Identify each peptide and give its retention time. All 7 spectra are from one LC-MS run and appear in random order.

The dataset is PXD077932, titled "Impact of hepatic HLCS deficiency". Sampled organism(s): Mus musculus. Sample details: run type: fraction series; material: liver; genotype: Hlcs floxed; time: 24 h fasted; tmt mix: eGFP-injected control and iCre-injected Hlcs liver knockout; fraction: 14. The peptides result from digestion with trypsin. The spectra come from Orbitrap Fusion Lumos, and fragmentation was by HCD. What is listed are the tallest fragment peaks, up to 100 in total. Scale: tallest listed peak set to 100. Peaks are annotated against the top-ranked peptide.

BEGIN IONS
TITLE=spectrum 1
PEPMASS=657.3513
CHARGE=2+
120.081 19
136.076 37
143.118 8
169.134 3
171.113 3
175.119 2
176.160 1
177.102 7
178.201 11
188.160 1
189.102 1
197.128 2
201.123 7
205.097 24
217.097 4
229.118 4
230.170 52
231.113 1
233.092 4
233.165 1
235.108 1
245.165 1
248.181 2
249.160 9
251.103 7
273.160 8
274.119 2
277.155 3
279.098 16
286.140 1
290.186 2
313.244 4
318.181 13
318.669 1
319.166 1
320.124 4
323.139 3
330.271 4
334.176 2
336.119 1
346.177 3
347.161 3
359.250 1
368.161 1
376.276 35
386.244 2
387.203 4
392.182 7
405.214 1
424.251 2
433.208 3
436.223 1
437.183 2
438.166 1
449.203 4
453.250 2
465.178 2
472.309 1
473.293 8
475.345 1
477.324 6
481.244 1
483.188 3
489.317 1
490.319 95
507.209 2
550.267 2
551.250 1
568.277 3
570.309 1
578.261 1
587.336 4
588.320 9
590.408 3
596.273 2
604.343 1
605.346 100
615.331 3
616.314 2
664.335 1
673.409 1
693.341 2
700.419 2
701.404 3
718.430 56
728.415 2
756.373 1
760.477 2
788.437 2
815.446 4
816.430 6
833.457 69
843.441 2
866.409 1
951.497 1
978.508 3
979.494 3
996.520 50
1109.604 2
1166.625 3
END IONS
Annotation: {"y1": 376.276, "y2": 490.319, "y3": 605.346, "y4": 718.430, "y5": 833.457, "y6": 996.520, "y7": 1109.604, "y8": 1166.625, "b2": 205.097, "b3": 318.181, "b4": 481.244, "b5": 596.273, "y1-NH3": 359.250, "y2-H2O": 472.309, "y2-NH3": 473.293, "y3-H2O": 587.336, "y3-NH3": 588.320, "y4-H2O": 700.419, "y4-NH3": 701.404, "y5-H2O": 815.446, "y5-NH3": 816.430, "y6-H2O": 978.508, "y6-NH3": 979.494, "b5-H2O": 578.261, "a2": 177.102, "a3": 290.186, "a4": 453.250, "a5": 568.277, "int(GI-CO)": 143.118, "int(GI)": 171.113, "int(DI-CO)": 201.123, "int(DI)": 229.118, "int(IY-CO)": 249.160, "int(YD-CO)": 251.103, "int(IY)": 277.155, "int(YD)": 279.098, "int(GIY)": 334.176, "int(IYD)": 392.182, "int(GIYD)": 449.203, "int(YDID)": 507.209, "Imm-F": 120.081, "Imm-Y": 136.076, "cleaved tag": 230.170}
Candidate: FGIYDIDNK[TMT6plex] (very high)
Eluted at 59.3 min

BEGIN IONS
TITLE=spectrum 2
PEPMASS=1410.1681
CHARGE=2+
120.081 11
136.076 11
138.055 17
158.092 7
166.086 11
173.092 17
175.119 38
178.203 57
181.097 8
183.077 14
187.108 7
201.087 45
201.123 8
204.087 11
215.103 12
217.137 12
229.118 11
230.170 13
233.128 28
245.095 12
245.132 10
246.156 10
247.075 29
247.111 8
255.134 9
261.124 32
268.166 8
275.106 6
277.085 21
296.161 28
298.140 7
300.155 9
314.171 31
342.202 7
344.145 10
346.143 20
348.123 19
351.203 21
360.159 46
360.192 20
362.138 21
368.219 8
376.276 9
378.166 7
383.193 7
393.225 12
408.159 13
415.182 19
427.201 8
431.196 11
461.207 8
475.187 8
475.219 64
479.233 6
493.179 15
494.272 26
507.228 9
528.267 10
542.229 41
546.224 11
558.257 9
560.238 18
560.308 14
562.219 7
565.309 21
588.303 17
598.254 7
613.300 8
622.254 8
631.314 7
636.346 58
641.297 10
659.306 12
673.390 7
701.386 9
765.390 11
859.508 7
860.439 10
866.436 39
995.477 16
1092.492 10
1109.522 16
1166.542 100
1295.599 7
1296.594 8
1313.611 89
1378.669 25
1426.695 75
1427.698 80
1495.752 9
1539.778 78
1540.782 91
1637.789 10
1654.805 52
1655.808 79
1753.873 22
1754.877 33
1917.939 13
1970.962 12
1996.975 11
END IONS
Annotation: {"y1": 175.119, "y2": 246.156, "y3": 393.225, "y4": 494.272, "y5": 565.309, "y6": 636.346, "y7": 765.390, "y8": 866.436, "y9": 995.477, "y10": 1109.522, "y11": 1166.542, "y12": 1313.611, "y13": 1426.695, "y14": 1539.778, "y15": 1654.805, "y16": 1753.873, "b2": 201.087, "b3": 314.171, "b5": 560.238, "b6": 659.306, "y1-NH3": 158.092, "y10-NH3": 1092.492, "y12-H2O": 1295.599, "y12-NH3": 1296.594, "y15-NH3": 1637.789, "y18-NH3": 1996.975, "b2-H2O": 183.077, "b3-H2O": 296.161, "b4-H2O": 427.201, "b5-H2O": 542.229, "b6-H2O": 641.297, "a2": 173.092, "a6": 631.314, "int(DV-CO)": 187.108, "int(DI-CO)": 201.123, "int(DV)": 215.103, "int(LM-CO)": 217.137, "int(DI)": 229.118, "int(PY-CO)": 233.128, "int(M[Oxidation]P)": 245.095, "int(LM)": 245.132, "int(MD)": 247.075, "int(VM[Oxidation])": 247.111, "int(PY)": 261.124, "int(DIL)": 342.202, "int(MDV)": 346.143, "int(LMD)": 360.159, "int(PYV)": 360.192, "int(DVM[Oxidation])": 362.138, "int(YVD)": 378.166, "int(M[Oxidation]PY)": 408.159, "int(ALMD)": 431.196, "int(PYVD)": 475.219, "int(MDVM[Oxidation])": 493.179, "int(VM[Oxidation]PY)": 507.228, "int(PYVDI)": 588.303, "int(PYVDIL)": 701.386, "Imm-F": 120.081, "Imm-Y": 136.076, "y13 M+1": 1427.698, "y14 M+1": 1540.782, "y15 M+1": 1655.808, "y16 M+1": 1754.877}
Candidate: EALMDVM[Oxidation]PYVDILFGNETEAATFAR (very high)
Eluted at 81.0 min

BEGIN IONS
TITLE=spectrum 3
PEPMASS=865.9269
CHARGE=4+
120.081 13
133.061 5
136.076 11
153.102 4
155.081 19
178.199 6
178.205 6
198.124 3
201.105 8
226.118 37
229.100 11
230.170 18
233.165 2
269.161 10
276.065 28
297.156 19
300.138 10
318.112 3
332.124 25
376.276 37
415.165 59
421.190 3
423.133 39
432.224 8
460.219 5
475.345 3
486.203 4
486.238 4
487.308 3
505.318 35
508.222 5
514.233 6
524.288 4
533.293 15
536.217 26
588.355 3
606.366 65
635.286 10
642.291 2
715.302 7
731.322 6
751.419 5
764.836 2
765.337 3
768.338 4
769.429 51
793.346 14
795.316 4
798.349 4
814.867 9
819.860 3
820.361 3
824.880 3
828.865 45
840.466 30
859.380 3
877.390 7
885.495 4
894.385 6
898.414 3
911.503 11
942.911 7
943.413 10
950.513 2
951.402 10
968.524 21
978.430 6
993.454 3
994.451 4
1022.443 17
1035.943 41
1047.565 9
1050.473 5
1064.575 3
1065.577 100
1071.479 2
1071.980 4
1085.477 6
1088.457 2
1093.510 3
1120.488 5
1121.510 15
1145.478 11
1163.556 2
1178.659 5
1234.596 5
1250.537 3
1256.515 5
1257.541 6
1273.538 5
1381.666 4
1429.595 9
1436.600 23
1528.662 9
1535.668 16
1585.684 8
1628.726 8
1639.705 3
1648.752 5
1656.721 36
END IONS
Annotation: {"y1": 376.276, "y2": 505.318, "y3": 606.366, "y4": 769.429, "y5": 840.466, "y6": 911.503, "y7": 968.524, "y8": 1065.577, "y8++": 533.293, "y9": 1178.659, "b2": 276.065, "b3": 423.133, "b4": 536.217, "b5": 635.286, "b6": 798.349, "b9": 1120.488, "b10": 1257.541, "b12": 1429.595, "b12++": 715.302, "b13": 1528.662, "b13++": 764.836, "b14": 1585.684, "b14++": 793.346, "b15": 1656.721, "b15++": 828.865, "b16++": 877.390, "b17++": 942.911, "b18++": 978.430, "b19++": 1035.943, "b20++": 1085.477, "y2-H2O": 487.308, "y3-H2O": 588.355, "y4-H2O": 751.419, "y7-H2O": 950.513, "y8-H2O": 1047.565, "y8-H2O++": 524.288, "b15-NH3": 1639.705, "b15-H2O++": 819.860, "a4": 508.222, "a15": 1628.726, "int(PG)": 155.081, "int(PM-CO)": 201.105, "int(GAP)": 226.118, "int(PM)": 229.100, "int(PGAA)": 297.156, "int(APM)": 300.138, "int(MAD)": 318.112, "int(PMAD)": 415.165, "int(C[Carbamidomethyl]FI)": 421.190, "int(PGAAY)": 460.219, "int(PMADV)": 514.233, "Imm-F": 120.081, "Imm-Y": 136.076, "cleaved tag": 230.170, "b13++ M+1": 765.337, "b15-H2O++ M+1": 820.361, "b17++ M+1": 943.413}
Candidate: DC[Carbamidomethyl]FIVYQGHHGDVGAPMADVILPGAAYTEK[TMT6plex] (very high)
Eluted at 65.4 min

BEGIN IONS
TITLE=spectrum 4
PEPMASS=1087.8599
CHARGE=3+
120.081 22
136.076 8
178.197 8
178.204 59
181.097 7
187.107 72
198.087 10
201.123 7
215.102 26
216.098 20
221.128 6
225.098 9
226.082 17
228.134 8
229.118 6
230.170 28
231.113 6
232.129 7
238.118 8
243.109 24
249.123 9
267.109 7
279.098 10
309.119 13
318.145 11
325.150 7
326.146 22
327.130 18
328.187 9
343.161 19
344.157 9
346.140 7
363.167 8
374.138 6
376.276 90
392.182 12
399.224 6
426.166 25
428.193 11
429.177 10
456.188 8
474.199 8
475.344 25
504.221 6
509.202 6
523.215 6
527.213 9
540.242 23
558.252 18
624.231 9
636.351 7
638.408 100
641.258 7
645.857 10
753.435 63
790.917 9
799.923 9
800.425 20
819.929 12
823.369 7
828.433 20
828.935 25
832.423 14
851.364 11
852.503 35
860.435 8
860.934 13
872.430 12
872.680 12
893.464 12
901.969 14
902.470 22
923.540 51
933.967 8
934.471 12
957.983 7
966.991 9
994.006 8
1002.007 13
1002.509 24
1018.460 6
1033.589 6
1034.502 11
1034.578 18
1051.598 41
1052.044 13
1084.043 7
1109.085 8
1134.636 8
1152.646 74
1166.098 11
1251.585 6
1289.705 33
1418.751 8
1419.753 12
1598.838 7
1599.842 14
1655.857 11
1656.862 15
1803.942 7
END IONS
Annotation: {"y1": 376.276, "y2": 475.344, "y3": 638.408, "y4": 753.435, "y5": 852.503, "y6": 923.540, "y7": 1051.598, "y8": 1152.646, "y9": 1289.705, "y10": 1418.751, "y13++": 860.435, "y14++": 933.967, "b2": 215.102, "b3": 343.161, "b5": 558.252, "y7-H2O": 1033.589, "y7-NH3": 1034.578, "y8-H2O": 1134.636, "y9-H2O++": 636.351, "y12-CH4SO": 1598.838, "y13-CH4SO": 1655.857, "y13-CH4SO++": 828.433, "y14-CH4SO++": 901.969, "b3-H2O": 325.150, "b5-H2O": 540.242, "b7-NH3": 851.364, "a2": 187.107, "int(NT-H2O)": 198.087, "int(DI-CO)": 201.123, "int(NT)": 216.098, "int(TF-CO)": 221.128, "int(VQ)": 228.134, "int(DI)": 229.118, "int(TF-H2O)": 231.113, "int(QN)": 243.109, "int(TF)": 249.123, "int(EH)": 267.109, "int(YD)": 279.098, "int(QNT-H2O)": 326.146, "int(DIV)": 328.187, "int(QNT)": 344.157, "int(NTF)": 363.167, "int(PM[Oxidation]E)": 374.138, "int(YDI)": 392.182, "int(DIVA)": 399.224, "int(FYD)": 426.166, "int(TFYD)": 527.213, "Imm-F": 120.081, "Imm-Y": 136.076, "cleaved tag": 230.170, "y13-CH4SO++ M+1": 828.935, "y13++ M+1": 860.934, "y14-CH4SO++ M+1": 902.470, "y14++ M+1": 934.471, "y10 M+1": 1419.753, "y13-CH4SO M+1": 1656.862}
Candidate: DVQNTFYDIVAEFGPM[Oxidation]EHTQAVDYVK[TMT6plex] (high)
Eluted at 77.6 min

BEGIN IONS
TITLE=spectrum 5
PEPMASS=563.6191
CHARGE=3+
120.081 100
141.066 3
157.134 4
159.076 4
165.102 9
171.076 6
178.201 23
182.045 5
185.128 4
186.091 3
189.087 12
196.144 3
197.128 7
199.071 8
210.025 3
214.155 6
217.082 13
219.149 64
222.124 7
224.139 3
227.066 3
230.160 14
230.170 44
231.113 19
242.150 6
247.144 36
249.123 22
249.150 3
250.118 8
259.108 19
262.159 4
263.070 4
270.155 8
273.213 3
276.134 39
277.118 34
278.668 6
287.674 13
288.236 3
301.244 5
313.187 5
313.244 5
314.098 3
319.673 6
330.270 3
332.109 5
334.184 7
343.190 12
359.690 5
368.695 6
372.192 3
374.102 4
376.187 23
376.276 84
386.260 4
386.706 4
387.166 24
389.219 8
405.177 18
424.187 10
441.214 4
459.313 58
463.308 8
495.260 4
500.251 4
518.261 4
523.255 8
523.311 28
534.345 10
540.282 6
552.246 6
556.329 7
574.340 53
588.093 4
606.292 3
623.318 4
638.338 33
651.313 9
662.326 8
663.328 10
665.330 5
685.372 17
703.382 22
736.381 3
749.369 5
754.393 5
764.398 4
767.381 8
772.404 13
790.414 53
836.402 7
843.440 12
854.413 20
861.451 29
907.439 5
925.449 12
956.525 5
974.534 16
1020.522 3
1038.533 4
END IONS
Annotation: {"y1": 376.276, "y2": 523.311, "y2++": 262.159, "y3": 638.338, "y3++": 319.673, "y4": 767.381, "y5": 854.413, "y6": 925.449, "y7": 1038.533, "b2": 247.144, "b3": 376.187, "b4": 523.255, "b5": 651.313, "b6": 764.398, "y2-CH4SO": 459.313, "y2-CH4SO++": 230.160, "y3-CH4SO": 574.340, "y3-CH4SO++": 287.674, "y4-CH4SO": 703.382, "y4-H2O": 749.369, "y5-CH4SO": 790.414, "y5-H2O": 836.402, "y6-CH4SO": 861.451, "y6-H2O": 907.439, "y7-CH4SO": 974.534, "y7-H2O": 1020.522, "a2": 219.149, "a4": 495.260, "a5": 623.318, "int(QLA)": 313.187, "int(SED-H2O)": 314.098, "int(SED)": 332.109, "int(EFQ-H2O)": 387.166, "int(FQL)": 389.219, "int(EFQ)": 405.177, "int(FEF)": 424.187, "int(EFQL)": 518.261, "int(FEFQ)": 552.246, "Imm-F": 120.081, "cleaved tag": 230.170}
Candidate: VFEFQLASEDM[Oxidation]K[TMT6plex] (very high)
Eluted at 60.2 min

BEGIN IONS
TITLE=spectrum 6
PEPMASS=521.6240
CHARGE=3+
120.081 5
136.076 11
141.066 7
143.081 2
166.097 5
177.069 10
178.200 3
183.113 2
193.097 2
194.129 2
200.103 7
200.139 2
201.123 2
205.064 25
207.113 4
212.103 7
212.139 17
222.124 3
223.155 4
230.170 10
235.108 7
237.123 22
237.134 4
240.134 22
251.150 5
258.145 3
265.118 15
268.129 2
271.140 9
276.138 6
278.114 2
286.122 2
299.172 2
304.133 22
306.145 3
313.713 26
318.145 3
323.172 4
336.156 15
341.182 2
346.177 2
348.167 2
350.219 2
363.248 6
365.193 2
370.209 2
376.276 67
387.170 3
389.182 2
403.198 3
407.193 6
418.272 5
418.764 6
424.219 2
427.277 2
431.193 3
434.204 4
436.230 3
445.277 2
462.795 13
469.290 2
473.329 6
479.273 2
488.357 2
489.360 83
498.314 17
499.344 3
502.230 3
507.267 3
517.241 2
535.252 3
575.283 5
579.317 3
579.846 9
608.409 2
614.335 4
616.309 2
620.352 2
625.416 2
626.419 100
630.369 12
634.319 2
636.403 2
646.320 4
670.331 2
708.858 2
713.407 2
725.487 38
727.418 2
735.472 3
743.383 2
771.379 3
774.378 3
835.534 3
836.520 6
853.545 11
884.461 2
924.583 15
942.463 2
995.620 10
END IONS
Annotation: {"y1": 376.276, "y2": 489.360, "y3": 626.419, "y3++": 313.713, "y4": 725.487, "y4++": 363.248, "y5": 853.545, "y5++": 427.277, "y6": 924.583, "y6++": 462.795, "y7": 995.620, "y7++": 498.314, "y8++": 579.846, "y9++": 630.369, "b2": 205.064, "b3": 304.133, "y3-H2O": 608.409, "y5-NH3": 836.520, "y5-NH3++": 418.764, "b2-CH4SO": 141.066, "b3-CH4SO": 240.134, "b3-H2O": 286.122, "b4-CH4SO": 341.182, "b4-H2O": 387.170, "b6-CH4SO": 575.283, "b7-CH4SO": 646.320, "b8-CH4SO": 774.378, "a2": 177.069, "a3": 276.138, "int(AA)": 143.081, "int(VT-H2O)": 183.113, "int(AQ)": 200.103, "int(VT)": 201.123, "int(YA-CO)": 207.113, "int(HL-CO)": 223.155, "int(YA)": 235.108, "int(TY-CO)": 237.123, "int(VH)": 237.134, "int(HL)": 251.150, "int(GVT)": 258.145, "int(TY)": 265.118, "int(AAQ)": 271.140, "int(AQV)": 299.172, "int(YAA)": 306.145, "int(TYA-H2O)": 318.145, "int(TYA)": 336.156, "int(VHL)": 350.219, "int(QVH)": 365.193, "int(AAQV)": 370.209, "int(TYAA)": 407.193, "int(YAAQ)": 434.204, "int(AQVH)": 436.230, "Imm-Y": 136.076, "cleaved tag": 230.170}
Candidate: M[Oxidation]GVTYAAQVHLK[TMT6plex] (very high)
Eluted at 42.3 min

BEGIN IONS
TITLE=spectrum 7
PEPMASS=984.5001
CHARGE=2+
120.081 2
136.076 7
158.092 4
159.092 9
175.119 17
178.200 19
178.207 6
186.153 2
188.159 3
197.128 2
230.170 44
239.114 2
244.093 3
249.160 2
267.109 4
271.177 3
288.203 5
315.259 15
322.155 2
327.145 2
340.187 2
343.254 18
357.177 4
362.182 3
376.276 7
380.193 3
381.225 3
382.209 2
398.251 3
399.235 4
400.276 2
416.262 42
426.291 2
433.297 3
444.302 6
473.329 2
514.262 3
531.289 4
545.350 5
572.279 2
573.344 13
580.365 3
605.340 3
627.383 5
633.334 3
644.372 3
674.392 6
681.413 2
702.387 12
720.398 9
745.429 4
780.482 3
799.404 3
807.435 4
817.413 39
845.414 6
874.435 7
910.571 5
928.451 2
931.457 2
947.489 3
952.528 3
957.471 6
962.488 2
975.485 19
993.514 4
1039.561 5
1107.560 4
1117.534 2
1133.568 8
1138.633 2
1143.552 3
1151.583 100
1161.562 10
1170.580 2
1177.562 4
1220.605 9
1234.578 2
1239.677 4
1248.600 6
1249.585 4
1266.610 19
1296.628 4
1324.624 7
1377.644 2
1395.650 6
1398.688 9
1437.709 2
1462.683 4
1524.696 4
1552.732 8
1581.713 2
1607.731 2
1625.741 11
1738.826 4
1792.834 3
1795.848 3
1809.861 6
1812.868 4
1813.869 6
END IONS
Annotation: {"y1": 175.119, "y2": 288.203, "y3": 416.262, "y4": 531.289, "y5": 644.372, "y6": 807.435, "y7": 993.514, "y9": 1151.583, "y10": 1266.610, "y11": 1395.650, "y12": 1524.696, "y13": 1625.741, "b1": 343.254, "b2": 444.302, "b3": 573.344, "b4": 702.387, "b5": 817.413, "b6": 874.435, "b7": 975.485, "b8": 1161.562, "b9": 1324.624, "b10": 1437.709, "b11": 1552.732, "y1-NH3": 158.092, "y2-NH3": 271.177, "y3-H2O": 398.251, "y3-NH3": 399.235, "y4-NH3": 514.262, "y9-H2O": 1133.568, "y10-H2O": 1248.600, "y10-NH3": 1249.585, "y11-H2O": 1377.644, "y13-H2O": 1607.731, "b2-H2O": 426.291, "b5-H2O": 799.404, "b7-H2O": 957.471, "b8-H2O": 1143.552, "a1": 315.259, "a3": 545.350, "a4": 674.392, "a7": 947.489, "a9": 1296.628, "int(DQ)": 244.093, "int(LDQ)": 357.177, "Imm-Y": 136.076, "Imm-W": 159.092, "cleaved tag": 230.170}
Candidate: [TMT6plex]-LTEEN[Deamidated]GTWYLDQIR (very high)
Eluted at 67.2 min